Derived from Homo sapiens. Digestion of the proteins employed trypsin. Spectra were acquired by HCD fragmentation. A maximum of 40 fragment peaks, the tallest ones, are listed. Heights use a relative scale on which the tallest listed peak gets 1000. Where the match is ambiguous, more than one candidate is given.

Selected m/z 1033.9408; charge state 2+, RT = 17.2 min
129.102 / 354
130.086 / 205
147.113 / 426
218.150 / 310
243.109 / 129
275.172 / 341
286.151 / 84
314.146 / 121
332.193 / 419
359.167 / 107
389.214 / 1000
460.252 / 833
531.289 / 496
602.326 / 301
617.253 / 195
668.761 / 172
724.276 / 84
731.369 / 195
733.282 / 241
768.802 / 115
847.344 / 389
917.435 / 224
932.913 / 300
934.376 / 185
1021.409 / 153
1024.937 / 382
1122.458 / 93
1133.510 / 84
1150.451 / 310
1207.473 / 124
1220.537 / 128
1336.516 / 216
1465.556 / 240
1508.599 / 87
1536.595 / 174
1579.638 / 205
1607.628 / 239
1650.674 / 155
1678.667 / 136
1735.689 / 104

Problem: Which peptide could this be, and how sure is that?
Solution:
1. SDREETESSEGEEAAAGGGAK	confident, 99%

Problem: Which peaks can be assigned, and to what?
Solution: y1 147.11 | y2 218.15 | y3 275.17 | y4 332.19 | y5 389.21 | y6 460.25 | y7 531.29 | y8 602.33 | y9 731.37 | y11 917.44 | y13 1133.51 | y14 1220.54 | y19++ 932.91 | b3 359.17 | b5 617.25 | b7 847.34 | b8 934.38 | b9 1021.41 | b10 1150.45 | b11 1207.47 | b12 1336.52 | b12++ 668.76 | b13 1465.56 | b13++ 733.28 | b14 1536.60 | b14++ 768.80 | b15 1607.63 | b16 1678.67 | b17 1735.69 | y1-H2O 129.10 | y1-NH3 130.09 | b13-H2O++ 724.28 | a10 1122.46 | a14 1508.60 | a15 1579.64 | a16 1650.67 | precursor-H2O++ 1024.94 | int(AGGG) 243.11 | int(RE) 286.15

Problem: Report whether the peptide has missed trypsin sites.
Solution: Uncut after R3; total 1.

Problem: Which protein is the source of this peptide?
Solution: Ceramide synthase 2 (CERS2, Q96G23), residues 341 to 361.

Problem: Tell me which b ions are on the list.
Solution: b3, b5, b7, b8, b9, b10, b11, b12, b13, b14, b15, b16 and b17.